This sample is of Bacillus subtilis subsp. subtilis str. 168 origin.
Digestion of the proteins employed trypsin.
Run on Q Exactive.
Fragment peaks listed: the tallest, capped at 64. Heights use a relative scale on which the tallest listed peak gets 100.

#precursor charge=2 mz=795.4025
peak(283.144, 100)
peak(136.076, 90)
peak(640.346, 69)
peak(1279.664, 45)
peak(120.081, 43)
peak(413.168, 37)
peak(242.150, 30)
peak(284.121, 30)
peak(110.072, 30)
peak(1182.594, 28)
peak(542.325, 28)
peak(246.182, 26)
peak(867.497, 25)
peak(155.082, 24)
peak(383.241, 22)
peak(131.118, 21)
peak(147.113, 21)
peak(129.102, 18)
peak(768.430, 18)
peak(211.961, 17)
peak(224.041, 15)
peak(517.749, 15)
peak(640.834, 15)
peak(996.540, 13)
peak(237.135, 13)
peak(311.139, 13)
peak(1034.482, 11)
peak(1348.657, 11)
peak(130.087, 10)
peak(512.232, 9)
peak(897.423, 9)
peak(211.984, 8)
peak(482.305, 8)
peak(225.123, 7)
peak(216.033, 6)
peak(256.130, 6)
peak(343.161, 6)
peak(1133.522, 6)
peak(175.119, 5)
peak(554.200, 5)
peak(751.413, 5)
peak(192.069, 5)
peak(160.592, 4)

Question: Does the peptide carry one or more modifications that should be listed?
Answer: No modifications to list.

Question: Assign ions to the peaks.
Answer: imm. H at 110.072, imm. F at 120.081, y1-H2O at 129.102, y1-NH3 at 130.087, imm. Y at 136.076, y1 at 147.113, internal PG at 155.082, internal VH at 237.135, y2 at 246.182, a2 at 283.144, b2 at 311.139, y3 at 383.241, internal PGEE at 413.168, y4 at 482.305, internal PGEEV at 512.232, y12++ at 640.346, y7-NH3 at 751.413, y7 at 768.430, y8 at 867.497, y9 at 996.540, y11 at 1182.594, y12 at 1279.664

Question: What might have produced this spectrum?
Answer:
  YFPGEEVQGTVHVK - confident